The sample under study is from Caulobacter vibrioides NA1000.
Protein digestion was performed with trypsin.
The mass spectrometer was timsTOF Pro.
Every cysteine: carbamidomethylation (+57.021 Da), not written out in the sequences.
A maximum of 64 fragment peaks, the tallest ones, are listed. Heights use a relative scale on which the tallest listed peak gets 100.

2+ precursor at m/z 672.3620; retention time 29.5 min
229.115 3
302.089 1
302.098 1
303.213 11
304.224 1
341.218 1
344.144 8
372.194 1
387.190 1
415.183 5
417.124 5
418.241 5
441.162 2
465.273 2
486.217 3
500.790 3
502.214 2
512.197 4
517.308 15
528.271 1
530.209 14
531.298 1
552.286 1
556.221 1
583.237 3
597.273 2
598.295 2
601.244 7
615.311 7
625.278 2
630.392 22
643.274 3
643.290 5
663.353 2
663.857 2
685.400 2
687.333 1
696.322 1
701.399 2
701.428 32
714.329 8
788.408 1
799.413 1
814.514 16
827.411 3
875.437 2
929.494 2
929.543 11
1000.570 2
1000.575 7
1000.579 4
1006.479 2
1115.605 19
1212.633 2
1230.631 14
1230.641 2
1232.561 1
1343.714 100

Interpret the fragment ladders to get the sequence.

For the precursor at m/z 672.3620 in charge state 2+, the neutral mass is 1342.709 Da.

y series (read from the C-terminus; start 19.018, water plus a proton):
y2 303.213: +284.195 = a gap that fits K + R (order open)
y3 418.241: +115.028 = D
y4 517.308: +99.067 = V
y5 630.392: +113.084 = L/I
y6 701.428: +71.036 = A
y7 814.514: +113.086 = L/I
y8 929.543: +115.029 = D
y9 1000.579: +71.036 = A
y10 1115.605: +115.026 = D
y11 1230.631: +115.026 = D
From the end of the y ladder to the whole peptide (MH+): 113.09 = L/I

b series, N-terminal residue first, counted from a proton (1.007):
b2 229.115: +228.108 = a gap that fits D + L/I, or E + V, or M + P (order open)
b3 344.144: +115.029 = D
b4 415.183: +71.039 = A
b5 530.209: +115.026 = D
b6 643.290: +113.081 = L/I
b7 714.329: +71.039 = A
b8 827.411: +113.082 = L/I

Together the steps give LDDADLALVD{284.195}, with each open stretch written as its mass. L stands for leucine or isoleucine, which have the same mass.

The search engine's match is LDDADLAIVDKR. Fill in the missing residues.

284.195: KR, 284.196 by calculation
Whole peptide: calculated 1342.709 Da, measured 1342.709.

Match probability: 0.99
Interpreted peaks: 229.115 (b2); 302.098 (DDA internal); 303.213 (y2); 344.144 (b3); 415.183 (b4); 417.124 (DDAD internal); 418.241 (y3); 465.273 (y8++); 500.790 (y9++); 502.214 (a5); 512.197 (b5-H2O); 517.308 (y4); 530.209 (b5); 625.278 (b6-H2O); 630.392 (y5); 643.290 (b6); 663.353 (precursor-H2O++); 663.857 (precursor-H2O++ isotope); 696.322 (b7-H2O); 701.428 (y6); 714.329 (b7); 799.413 (a8); 814.514 (y7); 827.411 (b8); 929.543 (y8); 1000.579 (y9); 1115.605 (y10); 1212.633 (y11-H2O); 1230.631 (y11); 1343.714 (precursor)